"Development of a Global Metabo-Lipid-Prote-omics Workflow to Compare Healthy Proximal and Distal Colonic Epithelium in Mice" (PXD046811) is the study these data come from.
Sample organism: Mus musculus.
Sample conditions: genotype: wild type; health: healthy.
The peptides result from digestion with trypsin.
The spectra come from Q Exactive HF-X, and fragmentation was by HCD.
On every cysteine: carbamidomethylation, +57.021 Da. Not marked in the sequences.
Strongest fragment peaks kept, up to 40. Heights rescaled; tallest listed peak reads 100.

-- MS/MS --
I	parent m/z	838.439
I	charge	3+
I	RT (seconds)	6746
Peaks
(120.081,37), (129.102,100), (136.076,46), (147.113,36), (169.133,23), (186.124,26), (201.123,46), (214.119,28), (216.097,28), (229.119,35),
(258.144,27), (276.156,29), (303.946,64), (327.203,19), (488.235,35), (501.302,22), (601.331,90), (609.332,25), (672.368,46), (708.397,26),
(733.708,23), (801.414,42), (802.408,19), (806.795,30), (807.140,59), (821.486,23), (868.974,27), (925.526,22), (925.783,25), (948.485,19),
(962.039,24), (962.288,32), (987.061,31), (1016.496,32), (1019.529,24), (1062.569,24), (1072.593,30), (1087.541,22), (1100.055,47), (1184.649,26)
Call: SQGVSKLEELLLEASQEAPRDTL
Certainty: 90%
Modifications: none | Formula: C107H181N29O40 | Taxon: Mus musculus | Stretches of unproven order: S1-Q2, G3-L11, L12-E13, S15-Q16, P19-L23
Identified fragments:
- y5, 601.331
- y6 +A, 672.368
- y7 +E, 801.414
- y9 +SQ, 1016.496
- y10 +A, 1087.541
- b2 +SQ, 216.097
- b11, 1184.649
- y18-NH3++, 1019.529
- y19-H2O++, 1062.569
- b18-NH3++, 948.485